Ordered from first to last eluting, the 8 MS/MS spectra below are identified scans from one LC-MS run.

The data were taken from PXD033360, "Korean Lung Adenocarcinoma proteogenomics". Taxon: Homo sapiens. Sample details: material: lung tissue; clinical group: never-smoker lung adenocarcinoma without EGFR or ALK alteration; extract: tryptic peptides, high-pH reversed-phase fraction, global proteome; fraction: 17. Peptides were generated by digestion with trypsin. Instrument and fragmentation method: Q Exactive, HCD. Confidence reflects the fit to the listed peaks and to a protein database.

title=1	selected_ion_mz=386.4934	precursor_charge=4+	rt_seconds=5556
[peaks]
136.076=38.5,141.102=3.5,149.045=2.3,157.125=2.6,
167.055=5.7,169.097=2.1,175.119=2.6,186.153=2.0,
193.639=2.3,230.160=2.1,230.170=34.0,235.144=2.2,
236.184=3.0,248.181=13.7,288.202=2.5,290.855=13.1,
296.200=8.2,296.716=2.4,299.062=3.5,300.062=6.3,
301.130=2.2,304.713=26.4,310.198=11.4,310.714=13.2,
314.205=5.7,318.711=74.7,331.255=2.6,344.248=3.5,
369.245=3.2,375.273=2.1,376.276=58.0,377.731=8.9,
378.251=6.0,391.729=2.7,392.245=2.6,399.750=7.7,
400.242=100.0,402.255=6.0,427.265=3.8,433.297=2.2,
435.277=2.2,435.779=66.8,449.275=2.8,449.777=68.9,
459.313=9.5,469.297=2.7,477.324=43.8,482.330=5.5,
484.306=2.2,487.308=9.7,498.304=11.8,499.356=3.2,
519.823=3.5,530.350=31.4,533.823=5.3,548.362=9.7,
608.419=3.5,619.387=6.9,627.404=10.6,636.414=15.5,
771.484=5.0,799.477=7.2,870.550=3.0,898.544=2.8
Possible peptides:
- [+229.1629]-RLHYVPATK[+229.1629], probability 99%
Cleavages seen: 8 of 8
From protein: L-amino-acid oxidase (IL4I1, Q96RQ9)
Taxon: Homo sapiens
Neutral mass: 1541.944 Da
Stretches of unproven order: none
Peak annotations: 400.242 (b4^2+), 318.711 (b3^2+), 449.777 (b5^2+), 376.276 (y1), 477.324 (y2), 136.076 (imm Y), 230.170 (intact tag), 530.350 (y3-H2O), 636.414 (b3), 498.304 (b6^2+), 310.198 (b3-NH3^2+), 627.404 (y4-H2O), 548.362 (y3), 459.313 (y2-H2O), 799.477 (b4), 619.387 (b3-NH3), 314.205 (y4-H2O^2+), 482.330 (b2-NH3), 533.823 (b7^2+), 771.484 (a4), 608.419 (a3), 141.102 (PA-CO internal), 499.356 (b2), 870.550 (a5), 898.544 (b5), 391.729 (b4-NH3^2+), 193.639 (b1^2+), 301.130 (HY internal), 230.160 (y2-H2O^2+), 169.097 (PA internal)

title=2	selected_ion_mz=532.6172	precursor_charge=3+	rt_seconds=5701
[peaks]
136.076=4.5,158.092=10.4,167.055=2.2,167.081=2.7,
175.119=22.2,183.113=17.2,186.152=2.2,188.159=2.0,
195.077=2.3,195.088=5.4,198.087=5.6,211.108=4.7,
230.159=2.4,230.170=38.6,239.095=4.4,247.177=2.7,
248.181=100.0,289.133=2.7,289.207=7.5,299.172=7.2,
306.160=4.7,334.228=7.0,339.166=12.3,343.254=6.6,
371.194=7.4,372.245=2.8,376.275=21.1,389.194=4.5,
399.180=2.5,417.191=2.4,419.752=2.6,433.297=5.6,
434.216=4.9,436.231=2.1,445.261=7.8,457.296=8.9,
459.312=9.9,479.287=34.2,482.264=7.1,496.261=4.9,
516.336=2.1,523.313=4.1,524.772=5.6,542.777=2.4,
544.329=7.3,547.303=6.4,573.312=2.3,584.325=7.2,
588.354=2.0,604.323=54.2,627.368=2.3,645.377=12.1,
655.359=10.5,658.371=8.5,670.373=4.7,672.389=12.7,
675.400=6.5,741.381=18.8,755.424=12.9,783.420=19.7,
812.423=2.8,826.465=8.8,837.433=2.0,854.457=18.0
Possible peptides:
- [+229.1629]-LNSNTQGEM[+15.9949]K[+229.1629], probability 90%
Cleavages seen: 7 of 9
From protein: Urokinase-type plasminogen activator (PLAU, P00749)
Taxon: Homo sapiens
Neutral mass: 1594.830 Da
Stretches of unproven order: Q6-E8
Peak annotations: 230.170 (intact tag), 376.275 (y1), 645.377 (y4-CH4SO), 459.312 (y2-CH4SO), 457.296 (b2), 658.371 (b4), 544.329 (b3), 343.254 (b1), 523.313 (y2), 516.336 (a3), 837.433 (y5), 588.354 (y3-CH4SO)

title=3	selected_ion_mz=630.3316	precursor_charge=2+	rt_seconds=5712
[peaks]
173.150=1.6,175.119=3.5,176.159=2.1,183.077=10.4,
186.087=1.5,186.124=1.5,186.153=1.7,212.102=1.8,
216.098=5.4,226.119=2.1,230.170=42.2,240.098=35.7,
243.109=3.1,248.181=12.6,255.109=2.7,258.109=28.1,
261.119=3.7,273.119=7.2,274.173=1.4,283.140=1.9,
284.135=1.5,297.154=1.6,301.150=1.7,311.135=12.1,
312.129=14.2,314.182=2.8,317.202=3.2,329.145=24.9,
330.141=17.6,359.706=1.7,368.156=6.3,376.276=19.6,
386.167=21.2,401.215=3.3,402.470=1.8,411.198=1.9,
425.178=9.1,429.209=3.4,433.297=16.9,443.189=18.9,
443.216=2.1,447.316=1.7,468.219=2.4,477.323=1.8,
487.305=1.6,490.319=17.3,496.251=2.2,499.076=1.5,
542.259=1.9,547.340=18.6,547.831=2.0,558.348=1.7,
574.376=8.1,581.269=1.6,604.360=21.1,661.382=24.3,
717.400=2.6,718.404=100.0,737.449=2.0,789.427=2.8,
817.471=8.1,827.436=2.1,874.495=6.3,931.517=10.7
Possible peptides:
- [+42.0106]-ASGAGGVGGGGGGK[+229.1629], probability 99%
Cleavages seen: 11 of 13
From protein: Nuclear pore complex protein Nup153 (NUP153, P49790)
Taxon: Homo sapiens
Neutral mass: 1258.649 Da
Stretches of unproven order: A1-G3
Peak annotations: 718.404 (y7), 230.170 (intact tag), 240.098 (b3-H2O), 258.109 (b3), 329.145 (b4), 661.382 (y6), 386.167 (b5), 604.360 (y5), 376.276 (y1), 443.189 (b6), 547.340 (y4), 490.319 (y3), 433.297 (y2), 311.135 (b4-H2O), 931.517 (y10), 183.077 (b2-H2O), 425.178 (b6-H2O), 817.471 (y8), 273.119 (SGAG internal), 368.156 (b5-H2O), 874.495 (y9), 216.098 (SGA internal), 243.109 (GAGG internal), 542.259 (b7), 301.150 (a4), 359.706 (y7^2+), 581.269 (b8-H2O), 186.087 (GAG internal)

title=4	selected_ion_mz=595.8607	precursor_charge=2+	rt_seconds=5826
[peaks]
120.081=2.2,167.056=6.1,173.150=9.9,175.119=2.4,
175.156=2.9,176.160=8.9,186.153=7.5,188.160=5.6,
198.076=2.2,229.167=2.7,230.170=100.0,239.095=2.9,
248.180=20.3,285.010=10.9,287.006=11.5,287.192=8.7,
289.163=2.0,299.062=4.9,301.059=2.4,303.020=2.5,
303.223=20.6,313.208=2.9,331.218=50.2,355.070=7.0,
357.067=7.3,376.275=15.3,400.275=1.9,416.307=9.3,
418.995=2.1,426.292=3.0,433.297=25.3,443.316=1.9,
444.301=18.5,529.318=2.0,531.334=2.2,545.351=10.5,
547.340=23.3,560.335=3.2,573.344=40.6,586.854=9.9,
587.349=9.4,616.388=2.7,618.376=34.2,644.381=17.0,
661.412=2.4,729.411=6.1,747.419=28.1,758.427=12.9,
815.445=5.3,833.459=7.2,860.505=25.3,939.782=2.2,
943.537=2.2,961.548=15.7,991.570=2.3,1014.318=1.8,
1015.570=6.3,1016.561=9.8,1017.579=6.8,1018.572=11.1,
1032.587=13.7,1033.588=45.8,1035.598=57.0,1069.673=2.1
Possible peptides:
- [+229.1629]-TIEANGK[+229.1629], probability 99%
Cleavages seen: 6 of 6
From protein: Dihydropyrimidinase-related protein 3 (DPYSL3, Q14195)
Taxon: Homo sapiens
Neutral mass: 1189.707 Da
Stretches of unproven order: none
Peak annotations: 230.170 (intact tag), 331.218 (b1), 573.344 (b3), 618.376 (y4), 747.419 (y5), 860.505 (y6), 433.297 (y2), 547.340 (y3), 303.223 (a1), 444.301 (b2), 644.381 (b4), 376.275 (y1), 758.427 (b5), 545.351 (a3), 586.854 (precursor-H2O^2+), 587.349 (precursor-NH3^2+), 416.307 (a2), 729.411 (y5-H2O), 815.445 (b6), 426.292 (b2-H2O), 616.388 (a4)

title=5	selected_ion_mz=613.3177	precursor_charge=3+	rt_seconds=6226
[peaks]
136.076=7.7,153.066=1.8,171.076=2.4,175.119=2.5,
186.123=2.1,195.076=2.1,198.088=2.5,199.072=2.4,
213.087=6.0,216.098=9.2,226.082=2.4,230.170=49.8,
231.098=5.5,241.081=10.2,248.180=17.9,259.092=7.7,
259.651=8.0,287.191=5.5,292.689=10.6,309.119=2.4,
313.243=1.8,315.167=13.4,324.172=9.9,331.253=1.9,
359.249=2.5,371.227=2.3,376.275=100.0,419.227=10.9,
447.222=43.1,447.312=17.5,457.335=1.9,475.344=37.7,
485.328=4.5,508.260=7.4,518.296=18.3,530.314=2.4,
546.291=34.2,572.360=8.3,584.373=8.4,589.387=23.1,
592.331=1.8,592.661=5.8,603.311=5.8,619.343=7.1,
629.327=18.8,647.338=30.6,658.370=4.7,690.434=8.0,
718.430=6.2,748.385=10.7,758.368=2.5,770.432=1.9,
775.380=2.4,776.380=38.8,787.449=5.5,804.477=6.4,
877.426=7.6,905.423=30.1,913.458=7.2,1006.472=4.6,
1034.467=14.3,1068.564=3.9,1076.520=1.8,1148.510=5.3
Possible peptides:
- [+229.1629]-GC[+57.0215]VTEEENTNVK[+229.1629], probability 99%
Cleavages seen: 11 of 11
From protein: Ral GTPase-activating protein subunit alpha-2 (RALGAPA2, Q2PPJ7)
Taxon: Homo sapiens
Neutral mass: 1836.931 Da
Stretches of unproven order: none
Peak annotations: 376.275 (y1), 230.170 (intact tag), 447.222 (b2), 776.380 (b5), 475.344 (y2), 546.291 (b3), 647.338 (b4), 905.423 (b6), 589.387 (y3), 629.327 (b4-H2O), 518.296 (a3), 1034.467 (b7), 315.167 (TNV internal), 419.227 (a2), 748.385 (a5), 241.081 (EE-H2O internal), 216.098 (NT internal), 572.360 (y3-NH3), 690.434 (y4), 259.092 (EE internal), 877.426 (a6), 619.343 (a4), 804.477 (y5), 213.087 (TE-H2O internal), 287.191 (b1), 231.098 (TE internal), 787.449 (y5-NH3), 1148.510 (b8), 1006.472 (a7), 198.088 (NT-H2O internal), 758.368 (b5-H2O), 359.249 (y1-NH3), 457.335 (y2-H2O)

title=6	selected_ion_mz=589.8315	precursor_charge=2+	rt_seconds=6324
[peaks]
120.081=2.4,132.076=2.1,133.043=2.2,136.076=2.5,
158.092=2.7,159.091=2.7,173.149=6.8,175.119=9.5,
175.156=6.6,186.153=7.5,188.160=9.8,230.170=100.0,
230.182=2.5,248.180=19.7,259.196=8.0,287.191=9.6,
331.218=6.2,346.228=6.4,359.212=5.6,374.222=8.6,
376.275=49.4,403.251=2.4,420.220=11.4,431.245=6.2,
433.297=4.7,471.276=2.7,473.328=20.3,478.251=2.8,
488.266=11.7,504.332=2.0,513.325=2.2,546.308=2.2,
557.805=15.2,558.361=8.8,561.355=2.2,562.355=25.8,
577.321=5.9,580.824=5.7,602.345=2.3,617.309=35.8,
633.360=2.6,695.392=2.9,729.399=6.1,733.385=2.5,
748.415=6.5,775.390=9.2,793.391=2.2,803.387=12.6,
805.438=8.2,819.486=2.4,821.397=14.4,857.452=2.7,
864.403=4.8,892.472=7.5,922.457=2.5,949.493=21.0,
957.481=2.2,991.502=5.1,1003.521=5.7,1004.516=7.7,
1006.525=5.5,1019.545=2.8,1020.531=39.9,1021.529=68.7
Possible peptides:
- [+229.1629]-GSGGEWK[+229.1629], probability 99%
Cleavages seen: 6 of 6
From protein: Neuroblast differentiation-associated protein AHNAK (AHNAK, Q09666)
Taxon: Homo sapiens
Neutral mass: 1177.648 Da
Stretches of unproven order: none
Peak annotations: 230.170 (intact tag), 376.275 (y1), 617.309 (b5), 562.355 (y2), 803.387 (b6), 488.266 (b4), 287.191 (b1), 775.390 (a6), 374.222 (b2), 805.438 (y5), 259.196 (a1), 892.472 (y6), 748.415 (y4), 346.228 (a2), 431.245 (b3), 580.824 (precursor-H2O^2+), 159.091 (imm W), 403.251 (a3)

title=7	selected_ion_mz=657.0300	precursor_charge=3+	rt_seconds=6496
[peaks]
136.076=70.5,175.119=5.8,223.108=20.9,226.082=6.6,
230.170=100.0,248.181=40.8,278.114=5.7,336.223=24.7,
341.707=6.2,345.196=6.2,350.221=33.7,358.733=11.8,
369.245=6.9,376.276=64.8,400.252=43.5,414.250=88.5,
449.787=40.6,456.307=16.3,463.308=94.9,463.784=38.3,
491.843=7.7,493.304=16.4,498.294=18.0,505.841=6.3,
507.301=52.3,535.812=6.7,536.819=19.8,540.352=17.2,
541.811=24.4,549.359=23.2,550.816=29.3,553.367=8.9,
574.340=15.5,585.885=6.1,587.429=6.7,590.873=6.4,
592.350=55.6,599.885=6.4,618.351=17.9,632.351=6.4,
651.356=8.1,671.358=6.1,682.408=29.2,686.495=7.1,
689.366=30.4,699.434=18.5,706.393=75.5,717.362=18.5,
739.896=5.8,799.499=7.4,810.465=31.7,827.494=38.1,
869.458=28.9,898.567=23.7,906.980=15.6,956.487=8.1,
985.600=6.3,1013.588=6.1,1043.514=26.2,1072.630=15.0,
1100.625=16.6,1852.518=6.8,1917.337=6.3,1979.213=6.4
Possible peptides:
- [+229.1629]-RLAEQVSSYNESK[+229.1629], probability 99%
Cleavages seen: 9 of 12
From protein: GPALPP motifs-containing protein 1 (GPALPP1, Q8IXQ4)
Taxon: Homo sapiens
Neutral mass: 1968.068 Da
Stretches of unproven order: R1-E4
Peak annotations: 230.170 (intact tag), 463.308 (y2), 414.250 (b5^2+), 706.393 (y4), 136.076 (imm Y), 376.276 (y1), 592.350 (y3), 507.301 (b7^2+), 463.784 (b6^2+), 827.494 (b5), 350.221 (b4^2+), 810.465 (b5-NH3), 689.366 (b10^2+), 550.816 (b8^2+), 682.408 (b4-NH3), 869.458 (y5), 1043.514 (y7), 541.811 (b8-H2O^2+), 699.434 (b4), 498.294 (b7-H2O^2+), 1100.625 (b8), 574.340 (y3-H2O), 1072.630 (a8), 553.367 (b3-NH3), 956.487 (y6), 651.356 (precursor-NH3^3+), 799.499 (a5), 632.351 (b9^2+), 985.600 (a7), 341.707 (b4-NH3^2+), 1013.588 (b7), 278.114 (YN internal)

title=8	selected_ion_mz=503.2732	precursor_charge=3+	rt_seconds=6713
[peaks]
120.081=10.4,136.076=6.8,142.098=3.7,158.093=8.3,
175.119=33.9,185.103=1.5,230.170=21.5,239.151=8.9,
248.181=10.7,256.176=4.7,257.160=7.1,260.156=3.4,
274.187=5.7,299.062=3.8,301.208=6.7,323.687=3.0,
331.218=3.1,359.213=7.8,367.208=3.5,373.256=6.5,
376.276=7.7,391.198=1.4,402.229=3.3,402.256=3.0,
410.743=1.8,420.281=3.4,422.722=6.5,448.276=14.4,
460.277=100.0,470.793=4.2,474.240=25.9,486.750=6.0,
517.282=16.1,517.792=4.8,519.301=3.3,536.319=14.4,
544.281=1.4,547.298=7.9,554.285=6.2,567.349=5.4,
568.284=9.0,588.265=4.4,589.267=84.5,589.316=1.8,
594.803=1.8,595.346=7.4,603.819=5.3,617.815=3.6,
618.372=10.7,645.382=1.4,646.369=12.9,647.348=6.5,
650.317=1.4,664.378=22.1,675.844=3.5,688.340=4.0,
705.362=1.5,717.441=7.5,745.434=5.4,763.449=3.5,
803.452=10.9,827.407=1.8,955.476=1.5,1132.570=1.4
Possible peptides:
- [+229.1629]-EDDVRQYVVR, probability 99%
Cleavages seen: 9 of 9
From protein: Small ribosomal subunit protein eS6 (RPS6, P62753)
Taxon: Homo sapiens
Neutral mass: 1506.798 Da
Stretches of unproven order: none
Peak annotations: 460.277 (y7^2+), 589.267 (b3), 175.119 (y1), 474.240 (b2), 664.378 (y5), 230.170 (intact tag), 536.319 (y4), 803.452 (y6-NH3), 568.284 (b7^2+), 158.093 (y1-NH3), 547.298 (VRQY internal), 359.213 (b1), 257.160 (y2-NH3), 136.076 (imm Y), 373.256 (y3), 647.348 (y5-NH3), 422.722 (b5^2+), 486.750 (b6^2+), 274.187 (y2), 517.792 (y8^2+), 256.176 (y2-H2O), 688.340 (b4), 617.815 (b8^2+), 402.229 (y6-NH3^2+), 331.218 (a1), 827.407 (b5-NH3), 410.743 (y6^2+), 955.476 (b6-NH3), 391.198 (QYV internal), 1132.570 (y9-NH3)